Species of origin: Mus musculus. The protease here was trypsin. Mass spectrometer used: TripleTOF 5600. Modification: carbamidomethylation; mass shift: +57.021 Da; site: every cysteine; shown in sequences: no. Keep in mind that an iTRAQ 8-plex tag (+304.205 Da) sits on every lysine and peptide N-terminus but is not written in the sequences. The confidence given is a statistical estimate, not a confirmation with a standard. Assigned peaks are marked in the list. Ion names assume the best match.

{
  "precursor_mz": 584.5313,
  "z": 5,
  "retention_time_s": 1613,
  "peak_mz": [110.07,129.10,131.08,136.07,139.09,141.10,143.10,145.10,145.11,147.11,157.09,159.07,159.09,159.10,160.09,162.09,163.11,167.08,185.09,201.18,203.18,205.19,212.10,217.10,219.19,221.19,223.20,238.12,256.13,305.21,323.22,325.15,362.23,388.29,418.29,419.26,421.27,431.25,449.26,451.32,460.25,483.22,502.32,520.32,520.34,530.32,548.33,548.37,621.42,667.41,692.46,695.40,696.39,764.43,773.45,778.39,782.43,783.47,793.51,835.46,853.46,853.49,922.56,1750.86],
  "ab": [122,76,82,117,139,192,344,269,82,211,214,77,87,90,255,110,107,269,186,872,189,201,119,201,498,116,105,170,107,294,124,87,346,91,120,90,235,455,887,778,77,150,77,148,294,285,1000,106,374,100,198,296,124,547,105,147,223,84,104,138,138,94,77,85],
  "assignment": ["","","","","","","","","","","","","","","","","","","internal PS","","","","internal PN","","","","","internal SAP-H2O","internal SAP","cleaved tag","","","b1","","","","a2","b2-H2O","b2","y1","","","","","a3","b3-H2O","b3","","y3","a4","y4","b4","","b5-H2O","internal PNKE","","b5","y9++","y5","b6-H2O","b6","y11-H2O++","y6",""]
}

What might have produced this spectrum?
- GSVFSAPSASGTPNKETAGLK | 99%

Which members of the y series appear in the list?
y1, y3, y4, y5, y6 and y9.

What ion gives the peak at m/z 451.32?
Peak m/z 451.32 -> y1: the last residue (K), charge 1+.

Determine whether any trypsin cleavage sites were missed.
1, located after K15.